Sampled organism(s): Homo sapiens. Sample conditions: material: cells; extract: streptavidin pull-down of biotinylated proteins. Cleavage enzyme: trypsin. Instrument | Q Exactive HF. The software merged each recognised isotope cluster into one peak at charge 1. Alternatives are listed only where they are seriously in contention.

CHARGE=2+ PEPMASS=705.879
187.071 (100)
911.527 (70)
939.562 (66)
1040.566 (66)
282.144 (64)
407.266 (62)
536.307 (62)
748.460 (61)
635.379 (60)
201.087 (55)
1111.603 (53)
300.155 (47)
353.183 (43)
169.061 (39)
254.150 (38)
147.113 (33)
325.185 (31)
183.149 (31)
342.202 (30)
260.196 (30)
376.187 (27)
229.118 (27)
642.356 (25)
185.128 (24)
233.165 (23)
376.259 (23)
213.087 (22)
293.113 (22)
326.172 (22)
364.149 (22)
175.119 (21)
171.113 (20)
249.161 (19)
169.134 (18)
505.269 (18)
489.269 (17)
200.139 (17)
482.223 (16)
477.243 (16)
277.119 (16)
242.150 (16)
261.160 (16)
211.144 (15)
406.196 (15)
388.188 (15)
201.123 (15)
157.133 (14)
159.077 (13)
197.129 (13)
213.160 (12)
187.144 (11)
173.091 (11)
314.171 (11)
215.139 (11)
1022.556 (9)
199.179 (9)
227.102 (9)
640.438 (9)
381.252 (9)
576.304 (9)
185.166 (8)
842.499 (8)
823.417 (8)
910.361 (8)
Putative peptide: EGLAEYIVEFLK
Reliability: 99%
Competing matches: none close
Molecular formula: C67H103N13O20 | Intensity explained: 73% | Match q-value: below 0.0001 | Order not fixed by the main ion series: E1-G2
Peak identities: y1 = 147.11 | int(LA-CO) = 157.13 | a2 = 159.08 | b2-H2O = 169.06 | int(GL) = 171.11 | int(AE-CO) = 173.09 | int(LA) = 185.13 | int(IV-CO) = 185.17 | b2 = 187.07 | int(AE) = 201.09 | int(VE-CO) = 201.12 | int(IV) = 213.16 | int(VE) = 229.12 | int(FL-CO) = 233.17 | int(GLA) = 242.15 | y2 = 260.20 | int(FL) = 261.16 | int(EF) = 277.12 | b3-H2O = 282.14 | int(EY) = 293.11 | b3 = 300.16 | int(LAE) = 314.17 | int(IVE) = 342.20 | b4-H2O = 353.18 | int(AEY) = 364.15 | int(VEF) = 376.19 | int(EYI-H2O) = 388.19 | int(EYI) = 406.20 | y3 = 407.27 | b5-H2O = 482.22 | int(IVEF) = 489.27 | int(EYIV) = 505.27 | y4 = 536.31 | y5 = 635.38 | y6 = 748.46 | y7 = 911.53 | y8-H2O = 1022.56 | y8 = 1040.57 | y9 = 1111.60